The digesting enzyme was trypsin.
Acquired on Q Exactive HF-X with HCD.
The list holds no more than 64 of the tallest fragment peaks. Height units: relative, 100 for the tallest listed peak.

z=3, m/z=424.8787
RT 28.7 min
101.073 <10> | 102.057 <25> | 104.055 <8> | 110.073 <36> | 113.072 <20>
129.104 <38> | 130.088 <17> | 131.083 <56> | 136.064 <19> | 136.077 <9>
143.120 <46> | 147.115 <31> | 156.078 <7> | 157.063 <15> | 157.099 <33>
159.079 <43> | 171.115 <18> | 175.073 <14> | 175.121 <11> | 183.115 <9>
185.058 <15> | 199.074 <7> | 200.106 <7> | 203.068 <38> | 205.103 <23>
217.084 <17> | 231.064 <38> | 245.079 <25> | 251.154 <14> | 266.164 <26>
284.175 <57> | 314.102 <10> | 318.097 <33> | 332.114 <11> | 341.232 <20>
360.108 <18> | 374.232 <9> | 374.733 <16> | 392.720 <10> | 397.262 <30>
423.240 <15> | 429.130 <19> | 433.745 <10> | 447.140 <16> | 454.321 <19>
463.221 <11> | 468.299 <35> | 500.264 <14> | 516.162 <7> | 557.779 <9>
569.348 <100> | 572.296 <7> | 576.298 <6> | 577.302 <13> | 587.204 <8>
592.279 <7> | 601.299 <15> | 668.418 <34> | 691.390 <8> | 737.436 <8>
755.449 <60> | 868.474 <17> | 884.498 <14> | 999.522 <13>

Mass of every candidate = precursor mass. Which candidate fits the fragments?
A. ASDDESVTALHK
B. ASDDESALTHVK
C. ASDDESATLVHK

Candidate A, ASDDESVTALHK.

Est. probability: 0.99
Peak annotations:
- imm(E), 102.057
- imm(H), 110.073
- y1-H2O, 129.104
- y1-NH3, 130.088
- a2, 131.083
- y1, 147.115
- b2, 159.079
- int(SD-CO), 175.073
- int(SD-H2O), 185.058
- int(ES-H2O), 199.074
- int(SD), 203.068
- int(ES), 217.084
- int(DD), 231.064
- int(DE), 245.079
- int(LH), 251.154
- y2-H2O, 266.164
- y2, 284.175
- int(DES-H2O), 314.102
- int(SDD), 318.097
- int(DES), 332.114
- int(DDE), 360.108
- y3, 397.262
- int(TALH), 423.240
- y8-H2O++, 433.745
- int(SDDE), 447.140
- y4, 468.299
- y9++, 500.264
- y10++, 557.779
- y5, 569.348
- b6-H2O, 587.204
- y11++, 601.299
- y6, 668.418
- y7-H2O, 737.436
- y7, 755.449
- y8, 884.498
- y9, 999.522